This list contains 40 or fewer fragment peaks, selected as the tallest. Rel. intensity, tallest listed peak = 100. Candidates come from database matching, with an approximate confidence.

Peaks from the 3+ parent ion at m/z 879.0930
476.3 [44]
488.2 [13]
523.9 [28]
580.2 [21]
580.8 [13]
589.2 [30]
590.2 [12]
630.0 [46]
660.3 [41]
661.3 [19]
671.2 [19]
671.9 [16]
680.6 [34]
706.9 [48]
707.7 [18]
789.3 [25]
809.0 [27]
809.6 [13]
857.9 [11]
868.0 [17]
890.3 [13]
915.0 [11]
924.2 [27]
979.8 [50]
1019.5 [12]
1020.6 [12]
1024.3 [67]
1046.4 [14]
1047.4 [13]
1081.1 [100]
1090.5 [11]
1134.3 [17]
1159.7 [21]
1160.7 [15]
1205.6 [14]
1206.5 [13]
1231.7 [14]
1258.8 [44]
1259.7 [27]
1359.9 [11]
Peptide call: (+229.16)-AGEDLMEALVTADAETEALDDAR
Posterior probability: 99%
Molecular formula: C106[13C]4H180N27[15N]O44S
Monoisotopic mass: 2634.2533 Da
Share of listed intensity explained: 70%
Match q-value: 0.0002
Source protein: U3 small nucleolar RNA-associated protein 12 (PAPYR_6107, A0ABQ8UIC0)
Precursor neutral mass: 2634.257 Da
Residues whose order the peaks leave open: A1-A8, D20-R23
Fragment annotation:
476.3 [44] [y4]
488.2 [13] [?]
523.9 [28] [b8++]
580.2 [21] [?]
580.8 [13] [?]
589.2 [30] [y5]
590.2 [12] [y5 M+1]
630.0 [46] [b10++ or y12-H2O++]
660.3 [41] [y6]
661.3 [19] [y6 M+1]
671.2 [19] [?]
671.9 [16] [?]
680.6 [34] [b11++]
706.9 [48] [b12-H2O++]
707.7 [18] [?]
789.3 [25] [y7]
809.0 [27] [b14++]
809.6 [13] [?]
857.9 [11] [?]
868.0 [17] [?]
890.3 [13] [y8]
915.0 [11] [b16-H2O++]
924.2 [27] [b16++]
979.8 [50] [b17-H2O++]
1019.5 [12] [y9]
1020.6 [12] [?]
1024.3 [67] [b18++]
1046.4 [14] [b8]
1047.4 [13] [?]
1081.1 [100] [?]
1090.5 [11] [y10]
1134.3 [17] [?]
1159.7 [21] [b9]
1160.7 [15] [b9 M+1]
1205.6 [14] [y11]
1206.5 [13] [y11 M+1]
1231.7 [14] [?]
1258.8 [44] [b10]
1259.7 [27] [b10 M+1]
1359.9 [11] [b11]

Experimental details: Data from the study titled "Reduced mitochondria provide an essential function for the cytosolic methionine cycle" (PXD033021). Organism of origin: Paratrimastix pyriformis. Conditions of this sample: material: cells; tmt channels: differential centrifugation subcellular fractions (LOPIT). Protease used: trypsin. Tandem mass spectra were obtained on Orbitrap Fusion by means of CID fragmentation. Low-resolution MS/MS; allow 0.5 m/z on fragment masses.